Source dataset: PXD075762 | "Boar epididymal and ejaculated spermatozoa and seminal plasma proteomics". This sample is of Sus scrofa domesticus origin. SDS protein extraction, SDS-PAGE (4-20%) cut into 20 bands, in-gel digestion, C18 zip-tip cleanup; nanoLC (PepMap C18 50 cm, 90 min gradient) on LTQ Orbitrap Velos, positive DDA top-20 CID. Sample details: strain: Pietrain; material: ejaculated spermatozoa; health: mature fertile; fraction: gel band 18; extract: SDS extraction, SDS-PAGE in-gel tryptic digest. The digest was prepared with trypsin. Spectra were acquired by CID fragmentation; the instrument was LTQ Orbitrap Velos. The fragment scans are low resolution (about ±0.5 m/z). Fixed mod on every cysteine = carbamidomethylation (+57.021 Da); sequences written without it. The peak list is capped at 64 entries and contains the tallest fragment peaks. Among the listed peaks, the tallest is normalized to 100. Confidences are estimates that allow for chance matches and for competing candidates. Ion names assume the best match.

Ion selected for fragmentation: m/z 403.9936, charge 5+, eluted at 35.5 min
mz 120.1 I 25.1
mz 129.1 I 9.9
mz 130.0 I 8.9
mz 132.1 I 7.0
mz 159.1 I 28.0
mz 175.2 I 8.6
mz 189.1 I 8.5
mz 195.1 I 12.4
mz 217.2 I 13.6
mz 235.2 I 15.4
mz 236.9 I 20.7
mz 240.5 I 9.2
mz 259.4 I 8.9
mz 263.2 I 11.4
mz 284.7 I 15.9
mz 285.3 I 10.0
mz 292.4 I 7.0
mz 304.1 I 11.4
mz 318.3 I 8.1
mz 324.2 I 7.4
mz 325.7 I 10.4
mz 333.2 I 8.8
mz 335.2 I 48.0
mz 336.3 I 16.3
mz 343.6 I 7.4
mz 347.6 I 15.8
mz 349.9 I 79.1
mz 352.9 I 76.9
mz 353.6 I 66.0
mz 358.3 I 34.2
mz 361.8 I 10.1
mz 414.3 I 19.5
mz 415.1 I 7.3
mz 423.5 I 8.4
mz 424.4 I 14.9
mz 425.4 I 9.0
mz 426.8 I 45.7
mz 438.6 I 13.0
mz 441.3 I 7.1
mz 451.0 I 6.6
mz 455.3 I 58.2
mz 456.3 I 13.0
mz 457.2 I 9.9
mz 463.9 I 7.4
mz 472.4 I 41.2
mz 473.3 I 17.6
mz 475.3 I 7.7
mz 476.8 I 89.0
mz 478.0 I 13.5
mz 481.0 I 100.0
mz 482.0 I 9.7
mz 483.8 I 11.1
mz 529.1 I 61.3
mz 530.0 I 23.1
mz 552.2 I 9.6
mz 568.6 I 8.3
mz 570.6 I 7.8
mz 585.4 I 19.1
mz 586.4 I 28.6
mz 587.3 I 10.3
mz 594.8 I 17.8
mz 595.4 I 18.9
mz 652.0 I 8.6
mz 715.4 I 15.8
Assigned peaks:
175.2,y1
335.2,y2
472.4,y3
236.9,y3^2
715.4,y5
358.3,y5^2
426.8,y6^2
352.9,y8^3
586.4,y9^2
441.3,b4
570.6,b5
349.9,b6^2
481.0,b8^2
424.4,b4-17
423.5,b7^2 or b4-18
455.3,y7^2 or y3-17
529.1,y8^2 or y4
120.1,imm. F
159.1,imm. W
473.3,y3 isotope
Suggested sequence: LGRNEKFDFGHWGHCR (firm)
Elemental formula: C89H126N30O23S
Mass error: -0.8 ppm
Explained intensity: 53%
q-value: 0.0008
Observed mass: 2014.932 Da
Order taken from the database: L1-N4, F9-G10, W12-G13